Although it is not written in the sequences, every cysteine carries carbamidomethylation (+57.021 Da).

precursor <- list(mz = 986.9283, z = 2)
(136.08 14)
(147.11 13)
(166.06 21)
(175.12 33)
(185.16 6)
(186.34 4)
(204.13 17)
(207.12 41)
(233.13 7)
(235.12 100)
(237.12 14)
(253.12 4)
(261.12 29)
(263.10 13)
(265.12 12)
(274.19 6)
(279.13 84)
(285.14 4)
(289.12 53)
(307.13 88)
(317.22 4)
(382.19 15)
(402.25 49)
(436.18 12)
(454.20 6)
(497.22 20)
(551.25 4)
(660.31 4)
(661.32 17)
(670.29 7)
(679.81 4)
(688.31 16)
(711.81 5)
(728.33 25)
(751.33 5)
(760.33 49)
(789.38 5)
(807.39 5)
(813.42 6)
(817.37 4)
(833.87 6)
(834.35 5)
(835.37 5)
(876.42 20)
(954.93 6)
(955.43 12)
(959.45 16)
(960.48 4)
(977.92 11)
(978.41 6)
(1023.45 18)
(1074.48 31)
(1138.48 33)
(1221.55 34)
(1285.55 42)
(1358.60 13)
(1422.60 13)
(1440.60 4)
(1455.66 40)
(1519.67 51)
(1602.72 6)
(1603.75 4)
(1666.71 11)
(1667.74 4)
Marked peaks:
175.12,y1
274.19,y2
402.25,y3
661.32,y6
789.38,y7
876.42,y8
1023.45,y9
1138.48,y10
1285.55,y11
1422.60,y12
711.81,y12++
1519.67,y13
760.33,y13++
1666.71,y14
833.87,y14++
307.13,b2
454.20,b3
551.25,b4
688.31,b5
835.37,b6
959.45,y9-CH4SO
1074.48,y10-CH4SO
1221.55,y11-CH4SO
1358.60,y12-CH4SO
679.81,y12-CH4SO++
1455.66,y13-CH4SO
728.33,y13-CH4SO++
751.33,y13-H2O++
1602.72,y14-CH4SO
289.12,b2-H2O
436.18,b3-H2O
670.29,b5-H2O
817.37,b6-H2O
279.13,a2
954.93,prec-CH4SO++
977.92,prec-H2O++
978.41,prec-NH3++
207.12,internal PH-CO
235.12,internal PH
263.10,internal FD
285.14,internal HF
382.19,internal FPH
136.08,imm. Y
955.43,prec-CH4SO++ isotope
Hits:
* (+42.01)-TYFPHFDM(+15.99)SQGSDQVR | 85%
PTMs: acetylation on the N-terminus and oxidation on M8; Intensity explained: 85%; Backbone bonds with an ion: 12 of 15; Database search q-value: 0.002; Order taken from the database: T1-Y2, G11-D13

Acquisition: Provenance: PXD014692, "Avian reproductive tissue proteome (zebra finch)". Biological source: Taeniopygia guttata. Sample conditions: run type: fraction series; extract: RIPA buffer protein extract, SDS-PAGE in-gel tryptic digest. Protease for the digest: trypsin. The instrument in this experiment was Q Exactive; ions were fragmented by HCD.